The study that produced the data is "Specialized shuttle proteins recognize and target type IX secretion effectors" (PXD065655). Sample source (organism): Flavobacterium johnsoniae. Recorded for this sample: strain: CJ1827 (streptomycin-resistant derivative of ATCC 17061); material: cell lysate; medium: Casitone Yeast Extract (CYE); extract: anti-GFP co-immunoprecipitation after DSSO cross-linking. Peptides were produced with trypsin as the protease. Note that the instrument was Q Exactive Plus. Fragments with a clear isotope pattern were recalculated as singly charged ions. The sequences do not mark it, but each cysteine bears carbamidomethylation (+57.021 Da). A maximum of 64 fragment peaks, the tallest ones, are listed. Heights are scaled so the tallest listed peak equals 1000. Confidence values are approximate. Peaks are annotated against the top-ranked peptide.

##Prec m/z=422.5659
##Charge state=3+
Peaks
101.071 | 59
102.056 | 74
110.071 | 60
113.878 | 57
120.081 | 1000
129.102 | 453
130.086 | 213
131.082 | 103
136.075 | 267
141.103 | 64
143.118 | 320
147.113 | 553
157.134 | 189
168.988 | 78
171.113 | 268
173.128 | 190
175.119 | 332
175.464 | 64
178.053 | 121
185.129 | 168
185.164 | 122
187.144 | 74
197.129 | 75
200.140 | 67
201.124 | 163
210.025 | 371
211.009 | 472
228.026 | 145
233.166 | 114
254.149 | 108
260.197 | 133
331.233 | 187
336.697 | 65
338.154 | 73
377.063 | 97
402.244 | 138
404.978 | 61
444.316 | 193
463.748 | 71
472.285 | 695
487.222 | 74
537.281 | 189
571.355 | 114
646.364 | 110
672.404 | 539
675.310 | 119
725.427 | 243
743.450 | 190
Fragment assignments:
147.11 y1 +K
260.20 y2 +I
331.23 y3 +A
444.32 y4 +I
675.31 b6
338.15 b6^2
129.10 y1-H2O
130.09 y1-NH3
101.07 Imm-Q
120.08 Imm-F
Best match: TSRQDSFIAIK
Confidence: confident, 99%
Mods: none
Calculated mass: 1264.6776 Da
Backbone bonds with an ion: 5 of 10
Organism: Flavobacterium johnsoniae
Stretches of unproven order: T1-S6